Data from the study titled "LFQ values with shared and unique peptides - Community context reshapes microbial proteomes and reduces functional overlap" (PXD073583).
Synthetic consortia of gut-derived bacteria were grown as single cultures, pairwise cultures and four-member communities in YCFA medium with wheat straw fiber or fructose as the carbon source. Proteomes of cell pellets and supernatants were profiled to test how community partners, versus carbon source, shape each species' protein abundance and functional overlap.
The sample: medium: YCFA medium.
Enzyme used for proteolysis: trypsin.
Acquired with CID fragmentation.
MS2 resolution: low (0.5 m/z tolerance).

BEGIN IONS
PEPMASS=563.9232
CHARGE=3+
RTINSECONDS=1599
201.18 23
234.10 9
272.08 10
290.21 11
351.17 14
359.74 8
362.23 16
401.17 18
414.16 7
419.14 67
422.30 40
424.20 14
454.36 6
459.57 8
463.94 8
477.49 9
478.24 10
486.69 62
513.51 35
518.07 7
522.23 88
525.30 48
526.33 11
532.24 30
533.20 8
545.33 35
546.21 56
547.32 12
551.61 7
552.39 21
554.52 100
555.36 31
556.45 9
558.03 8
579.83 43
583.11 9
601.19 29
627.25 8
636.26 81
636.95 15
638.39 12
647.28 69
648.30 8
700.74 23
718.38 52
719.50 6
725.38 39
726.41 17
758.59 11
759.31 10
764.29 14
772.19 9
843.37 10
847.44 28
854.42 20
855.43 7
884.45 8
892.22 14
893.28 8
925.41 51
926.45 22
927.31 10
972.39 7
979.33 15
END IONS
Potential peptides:
1. KSETDPNAEADIEDR [very strong, 99%]
Bond coverage: 8 of 14 | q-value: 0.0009 | Source protein: Phosphoglucomutase (SAMN02745229_01555, A0A1M5YL40) | Observed mass: 1688.748 Da | Stretches of unproven order: K1-N7
Assignments: 272.08 y(2)-H2O | 290.21 y(2) | 359.74 y(6)^2 | 401.17 y(3)-H2O | 419.14 y(3) | 422.30 b(8)^2 | 424.20 y(7)^2 | 459.57 y(8)^2 | 486.69 b(9)^2 | 522.23 b(10)^2 | 532.24 y(4) | 533.20 y(4) 13C | 558.03 precursor-H2O^3 | 579.83 b(11)^2 | 627.25 b(12)-H2O^2 | 636.26 b(12)^2 | 647.28 y(5) | 648.30 y(5) 13C | 700.74 b(13)^2 | 718.38 y(6) | 719.50 y(6) 13C | 758.59 b(14)^2 | 843.37 b(8) | 847.44 y(7) | 972.39 b(9)